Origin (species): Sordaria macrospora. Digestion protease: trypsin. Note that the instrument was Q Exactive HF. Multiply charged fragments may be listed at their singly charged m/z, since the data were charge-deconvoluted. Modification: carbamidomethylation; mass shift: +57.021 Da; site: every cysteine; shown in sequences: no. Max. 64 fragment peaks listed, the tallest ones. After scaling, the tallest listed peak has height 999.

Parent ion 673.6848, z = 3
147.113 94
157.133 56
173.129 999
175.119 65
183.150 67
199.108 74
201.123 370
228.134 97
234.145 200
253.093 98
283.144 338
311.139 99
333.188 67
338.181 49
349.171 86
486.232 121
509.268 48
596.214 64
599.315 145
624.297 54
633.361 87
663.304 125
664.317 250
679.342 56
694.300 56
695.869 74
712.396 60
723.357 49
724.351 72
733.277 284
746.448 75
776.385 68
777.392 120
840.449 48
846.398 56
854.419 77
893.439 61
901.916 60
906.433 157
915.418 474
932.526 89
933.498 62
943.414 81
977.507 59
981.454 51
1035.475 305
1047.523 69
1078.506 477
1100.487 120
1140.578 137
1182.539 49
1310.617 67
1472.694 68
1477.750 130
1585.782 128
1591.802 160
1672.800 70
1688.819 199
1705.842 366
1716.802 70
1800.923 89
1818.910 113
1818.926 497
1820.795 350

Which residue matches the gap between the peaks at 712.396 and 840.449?
Difference 128.053, in line with glutamine (Q) (residue mass 128.059).

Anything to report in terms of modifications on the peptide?
Nope.

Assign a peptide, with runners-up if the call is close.
SLLNNSHLYHQILHDSK
ID confidence: 0.99

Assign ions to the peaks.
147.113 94 y1
157.133 56 unknown
173.129 999 a2
175.119 65 unknown
183.150 67 unknown
199.108 74 unknown
201.123 370 b2
228.134 97 int. LN
234.145 200 y2
253.093 98 int. HD
283.144 338 unknown
311.139 99 unknown
333.188 67 unknown
338.181 49 int. SHL
349.171 86 y3
486.232 121 y4
509.268 48 unknown
596.214 64 unknown
599.315 145 y5
624.297 54 unknown
633.361 87 unknown
663.304 125 unknown
664.317 250 unknown
679.342 56 unknown
694.300 56 unknown
695.869 74 y11^2+
712.396 60 y6
723.357 49 unknown
724.351 72 unknown
733.277 284 unknown
746.448 75 unknown
776.385 68 unknown
777.392 120 unknown
840.449 48 y7
846.398 56 unknown
854.419 77 unknown
893.439 61 unknown
901.916 60 unknown
906.433 157 unknown
915.418 474 unknown
932.526 89 unknown
933.498 62 unknown
943.414 81 unknown
977.507 59 y8
981.454 51 unknown
1035.475 305 unknown
1047.523 69 unknown
1078.506 477 unknown
1100.487 120 unknown
1140.578 137 y9
1182.539 49 unknown
1310.617 67 unknown
1472.694 68 unknown
1477.750 130 y12
1585.782 128 unknown
1591.802 160 y13
1672.800 70 unknown
1688.819 199 y14-NH3
1705.842 366 y14
1716.802 70 unknown
1800.923 89 y15-H2O
1818.910 113 unknown
1818.926 497 y15
1820.795 350 unknown

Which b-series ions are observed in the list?
b2.

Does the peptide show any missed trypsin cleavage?
Missed cleavages: none.